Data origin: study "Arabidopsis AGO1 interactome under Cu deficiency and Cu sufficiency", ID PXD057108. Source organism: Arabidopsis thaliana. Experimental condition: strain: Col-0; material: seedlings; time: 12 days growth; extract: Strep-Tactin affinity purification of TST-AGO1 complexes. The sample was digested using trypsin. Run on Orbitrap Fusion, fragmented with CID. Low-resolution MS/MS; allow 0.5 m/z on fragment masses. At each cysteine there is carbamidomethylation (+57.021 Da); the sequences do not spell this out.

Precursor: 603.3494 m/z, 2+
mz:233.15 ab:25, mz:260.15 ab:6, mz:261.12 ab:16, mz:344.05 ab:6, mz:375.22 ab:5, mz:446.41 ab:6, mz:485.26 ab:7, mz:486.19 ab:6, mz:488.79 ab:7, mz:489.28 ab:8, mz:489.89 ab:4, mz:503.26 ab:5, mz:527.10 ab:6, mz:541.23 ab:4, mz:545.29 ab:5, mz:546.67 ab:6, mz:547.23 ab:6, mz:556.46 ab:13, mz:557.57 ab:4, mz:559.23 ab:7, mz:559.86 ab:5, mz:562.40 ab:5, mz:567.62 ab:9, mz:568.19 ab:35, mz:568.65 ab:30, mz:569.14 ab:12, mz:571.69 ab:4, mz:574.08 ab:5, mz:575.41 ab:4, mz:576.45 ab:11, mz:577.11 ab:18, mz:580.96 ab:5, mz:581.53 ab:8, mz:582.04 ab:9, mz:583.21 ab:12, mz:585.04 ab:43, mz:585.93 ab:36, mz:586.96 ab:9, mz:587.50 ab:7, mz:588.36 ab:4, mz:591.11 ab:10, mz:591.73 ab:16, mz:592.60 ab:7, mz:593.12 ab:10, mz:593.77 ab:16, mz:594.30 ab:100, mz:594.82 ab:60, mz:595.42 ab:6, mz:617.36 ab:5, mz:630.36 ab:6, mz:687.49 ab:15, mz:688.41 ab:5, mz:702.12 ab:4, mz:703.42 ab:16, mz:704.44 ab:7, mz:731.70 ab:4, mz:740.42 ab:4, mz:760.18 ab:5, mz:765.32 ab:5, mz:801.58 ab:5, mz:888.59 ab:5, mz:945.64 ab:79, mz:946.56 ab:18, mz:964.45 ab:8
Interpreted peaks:
- 594.30: parent-H2O²⁺
- 945.64: y10
- 233.15: a2
- 946.56: y10+i
- 261.12: b2
- 687.49: y7
- 576.45: b6
- 446.41: y4
- 688.41: y7+i
- 801.58: y8
- 888.59: y9
Leading candidate: FLGSNGALSIVK (confidence 98%)
Modified residues: none
Formula: C55H92N14O16
Error: +2.2 ppm
Matched intensity: 34%
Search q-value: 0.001
Neutral mass: 1204.684 Da
Order not shown by the fragments: F1-L2, A7-L8, S9-K12